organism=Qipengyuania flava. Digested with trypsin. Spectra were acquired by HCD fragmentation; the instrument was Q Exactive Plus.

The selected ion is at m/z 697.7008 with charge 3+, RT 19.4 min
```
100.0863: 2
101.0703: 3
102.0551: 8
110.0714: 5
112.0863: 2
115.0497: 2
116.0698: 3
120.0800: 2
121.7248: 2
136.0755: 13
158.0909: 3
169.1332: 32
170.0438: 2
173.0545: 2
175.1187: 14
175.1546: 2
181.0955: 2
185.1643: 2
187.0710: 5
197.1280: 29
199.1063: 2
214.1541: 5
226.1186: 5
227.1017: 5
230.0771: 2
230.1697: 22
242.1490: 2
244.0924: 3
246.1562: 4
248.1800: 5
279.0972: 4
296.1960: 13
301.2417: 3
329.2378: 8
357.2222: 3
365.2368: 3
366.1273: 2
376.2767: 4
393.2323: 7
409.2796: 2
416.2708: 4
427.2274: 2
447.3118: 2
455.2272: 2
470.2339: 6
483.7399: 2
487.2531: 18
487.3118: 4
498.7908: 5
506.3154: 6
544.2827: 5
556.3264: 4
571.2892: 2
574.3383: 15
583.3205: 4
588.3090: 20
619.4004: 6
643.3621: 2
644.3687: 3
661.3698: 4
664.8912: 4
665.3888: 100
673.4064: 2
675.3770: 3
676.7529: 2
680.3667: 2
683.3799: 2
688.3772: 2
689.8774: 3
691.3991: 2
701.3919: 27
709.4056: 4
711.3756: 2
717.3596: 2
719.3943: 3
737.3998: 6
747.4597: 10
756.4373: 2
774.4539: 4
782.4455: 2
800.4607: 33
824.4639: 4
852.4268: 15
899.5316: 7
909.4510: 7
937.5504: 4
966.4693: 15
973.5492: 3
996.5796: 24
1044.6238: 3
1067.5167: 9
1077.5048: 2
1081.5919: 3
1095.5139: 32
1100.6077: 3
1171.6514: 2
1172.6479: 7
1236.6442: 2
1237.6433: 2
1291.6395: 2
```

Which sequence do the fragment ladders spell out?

With a charge of 3+, the precursor at m/z 697.7008 amounts to 2090.081 Da as a neutral molecule.

Start at 19.018 (water plus a proton) and follow the y series from the C-terminus:
y1 175.1187: +156.1009 = R
y ion 588.3090: +413.1903 = a stretch of undetermined residues
y ion 701.3919: +113.0829 = L/I
y ion 800.4607: +99.0688 = V
y ion 899.5316: +99.0709 = V
y ion 996.5796: +97.0480 = P
MH+ - last y ion: 1094.51 = a stretch of undetermined residues

b series from the N-terminal end, starting value H+ (1.007):
b1 329.2378: +328.2305 = V with the terminal +229.16
b2 416.2708: +87.0330 = S
b3 487.3118: +71.0410 = A
b4 574.3383: +87.0265 = S
b5 737.3998: +163.0615 = Y
b6 852.4268: +115.0270 = D
b7 909.4510: +57.0242 = G
b8 966.4693: +57.0183 = G
b9 1095.5139: +129.0446 = E
b11 1291.6395: +196.1256 = tentatively P + V, order unknown

These singly charged ions give only part of the sequence: [+229.1629]-VSASYDGGEPVVL[413.1903]R. Read L as L or I.

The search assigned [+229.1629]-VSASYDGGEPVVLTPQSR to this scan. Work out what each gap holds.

413.1903: TPQS, 413.191 by calculation
Peptide mass: 2090.085 Da (calculated).

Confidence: 99%
Fragment matches: 101.0703 [Q immonium], 102.0551 [E immonium], 112.0863 [R-NH3 immonium], 115.0497 [int GG], 136.0755 [Y immonium], 158.0909 [y1-NH3], 169.1332 [int PV-CO], 173.0545 [int DG], 175.1187 [y1], 181.0955 [int TP-H2O], 187.0710 [int GE], 197.1280 [int PV], 199.1063 [int TP], 226.1186 [int PQ], 227.1017 [int EP], 230.0771 [int DGG], 230.1697 [intact tag], 244.0924 [int GGE], 279.0972 [int YD], 296.1960 [int PVV], 301.2417 [a1], 329.2378 [b1], 366.1273 [int SYD], 409.2796 [int PVVL], 416.2708 [b2], 470.2339 [y4-NH3], 487.3118 [b3], 498.7908 [y9²⁺], 556.3264 [b4-H2O], 574.3383 [b4], 588.3090 [y5], 683.3799 [y6-H2O], 701.3919 [y6], 709.4056 [a5], 719.3943 [b5-H2O], 737.3998 [b5], 782.4455 [y7-H2O], 800.4607 [y7], 852.4268 [b6], 899.5316 [y8], 909.4510 [b7], 966.4693 [b8], 996.5796 [y9], 1067.5167 [a9], 1077.5048 [b9-H2O], 1095.5139 [b9], 1291.6395 [b11]